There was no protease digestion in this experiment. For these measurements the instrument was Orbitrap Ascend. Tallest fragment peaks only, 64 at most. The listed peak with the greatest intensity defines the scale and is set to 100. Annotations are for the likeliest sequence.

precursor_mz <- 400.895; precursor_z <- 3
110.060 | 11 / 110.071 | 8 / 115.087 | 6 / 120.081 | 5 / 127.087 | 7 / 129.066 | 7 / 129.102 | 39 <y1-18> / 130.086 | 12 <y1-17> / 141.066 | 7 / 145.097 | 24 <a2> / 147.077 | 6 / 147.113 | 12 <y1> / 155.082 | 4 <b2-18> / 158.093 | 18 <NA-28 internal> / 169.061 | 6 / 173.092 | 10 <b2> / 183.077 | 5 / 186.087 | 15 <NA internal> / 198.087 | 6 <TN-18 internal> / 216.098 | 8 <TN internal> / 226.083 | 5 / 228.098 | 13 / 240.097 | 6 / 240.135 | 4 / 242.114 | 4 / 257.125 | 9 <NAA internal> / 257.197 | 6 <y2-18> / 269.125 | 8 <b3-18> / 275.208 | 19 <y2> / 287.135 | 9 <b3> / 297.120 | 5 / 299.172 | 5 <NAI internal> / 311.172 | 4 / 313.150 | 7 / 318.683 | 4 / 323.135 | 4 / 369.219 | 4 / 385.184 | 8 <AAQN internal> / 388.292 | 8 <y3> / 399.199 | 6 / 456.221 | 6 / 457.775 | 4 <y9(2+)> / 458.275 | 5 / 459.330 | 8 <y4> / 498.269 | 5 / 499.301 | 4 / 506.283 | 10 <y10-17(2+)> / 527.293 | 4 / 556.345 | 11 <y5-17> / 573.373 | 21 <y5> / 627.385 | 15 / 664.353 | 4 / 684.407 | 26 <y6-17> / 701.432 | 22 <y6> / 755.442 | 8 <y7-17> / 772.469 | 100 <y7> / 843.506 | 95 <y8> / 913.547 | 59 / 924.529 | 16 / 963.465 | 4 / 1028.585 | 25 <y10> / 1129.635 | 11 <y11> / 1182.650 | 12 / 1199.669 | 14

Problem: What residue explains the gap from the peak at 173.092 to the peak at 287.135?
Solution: The peaks are 114.043 apart, matching asparagine (N) with residue mass 114.043.

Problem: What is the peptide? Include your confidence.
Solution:
1. ATNAAAQNAIKK | 0.99

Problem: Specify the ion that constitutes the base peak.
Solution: m/z 772.469 is identified as y7, representing the last 7 residues (AQNAIKK), charge 1+.

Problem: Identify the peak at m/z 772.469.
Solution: m/z 772.469 is due to y7, that is, the last 7 residues (AQNAIKK), charge 1+.

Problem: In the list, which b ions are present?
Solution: b2 and b3.